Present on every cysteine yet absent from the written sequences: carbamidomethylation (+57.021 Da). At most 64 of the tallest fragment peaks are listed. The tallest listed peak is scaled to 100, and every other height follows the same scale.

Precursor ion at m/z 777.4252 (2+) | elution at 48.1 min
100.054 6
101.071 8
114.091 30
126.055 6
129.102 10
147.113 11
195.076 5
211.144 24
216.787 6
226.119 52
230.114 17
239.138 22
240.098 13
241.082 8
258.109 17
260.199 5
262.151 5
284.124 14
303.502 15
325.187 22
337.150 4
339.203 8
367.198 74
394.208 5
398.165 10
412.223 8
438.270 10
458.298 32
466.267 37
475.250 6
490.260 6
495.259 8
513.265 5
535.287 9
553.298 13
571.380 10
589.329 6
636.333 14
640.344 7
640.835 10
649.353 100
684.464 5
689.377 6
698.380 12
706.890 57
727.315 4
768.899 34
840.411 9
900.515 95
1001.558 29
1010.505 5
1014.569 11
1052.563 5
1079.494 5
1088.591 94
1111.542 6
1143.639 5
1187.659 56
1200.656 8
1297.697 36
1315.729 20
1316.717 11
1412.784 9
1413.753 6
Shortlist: {"[Acetyl]-VPQVSTPTLVEVSR": "fairly confident"}
Mods: acetylation on the N-terminus
Calculated monoisotopic mass: 1552.8461 Da
Error: -6.6 ppm
Intensity explained: 71%
Bond coverage: 9 of 13
Precursor neutral mass: 1552.836 Da
Order not fixed by the main ion series: P7-L9, E11-V12, S13-R14
Fragment annotation: 262.151: y2, 490.260: y4, 589.329: y5, 900.515: y8, 1001.558: y9, 1088.591: y10, 1187.659: y11, 1315.729: y12, 1412.784: y13, 706.890: y13++, 239.138: b2, 367.198: b3, 466.267: b4, 553.298: b5, 1297.697: y12-H2O, 649.353: y12-H2O++, 698.380: y13-NH3++, 535.287: b5-H2O, 636.333: b6-H2O, 114.091: a1, 211.144: a2, 339.203: a3, 438.270: a4, 226.119: internal-PQ, 325.187: internal-PQV, 513.265: internal-PQVST, 101.071: immonium Q

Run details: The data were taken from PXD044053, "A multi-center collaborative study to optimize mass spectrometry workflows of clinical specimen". Organism of origin: Homo sapiens. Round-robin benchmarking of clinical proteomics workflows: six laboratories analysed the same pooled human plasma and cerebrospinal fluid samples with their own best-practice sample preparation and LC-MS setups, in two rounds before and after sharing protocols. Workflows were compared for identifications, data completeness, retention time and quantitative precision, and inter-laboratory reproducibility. The protein sample was treated with trypsin for digestion. Precursor fragmentation: HCD.